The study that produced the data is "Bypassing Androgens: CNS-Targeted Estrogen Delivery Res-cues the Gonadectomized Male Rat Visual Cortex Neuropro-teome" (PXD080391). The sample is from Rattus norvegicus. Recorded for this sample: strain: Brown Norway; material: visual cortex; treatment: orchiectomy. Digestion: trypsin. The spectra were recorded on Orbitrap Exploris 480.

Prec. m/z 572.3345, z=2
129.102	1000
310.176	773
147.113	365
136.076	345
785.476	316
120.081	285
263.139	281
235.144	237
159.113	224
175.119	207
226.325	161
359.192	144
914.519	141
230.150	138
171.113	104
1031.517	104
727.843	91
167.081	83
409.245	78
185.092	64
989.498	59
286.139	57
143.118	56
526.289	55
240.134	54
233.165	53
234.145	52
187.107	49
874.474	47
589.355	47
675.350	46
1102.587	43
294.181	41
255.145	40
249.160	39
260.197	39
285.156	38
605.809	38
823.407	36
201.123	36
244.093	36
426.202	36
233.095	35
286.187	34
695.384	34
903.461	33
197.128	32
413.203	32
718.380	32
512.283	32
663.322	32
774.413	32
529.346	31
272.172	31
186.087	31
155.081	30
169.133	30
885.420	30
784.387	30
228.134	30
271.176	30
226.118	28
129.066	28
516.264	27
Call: TKEPVSELLK
ID confidence: very strong
Mods: none; Chemical formula: C51H90N12O17; Backbone bonds with an ion: 5 of 9; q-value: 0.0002; Species: Rattus norvegicus; Residues the ladder does not order: T1-K2, P4-V5, S6-L8
Explained peaks: 129.102: y1-H2O; 147.113: y1; 785.476: y7; 359.192: b3; 914.519: y8; 230.150: b2; 589.355: y5; 260.197: y2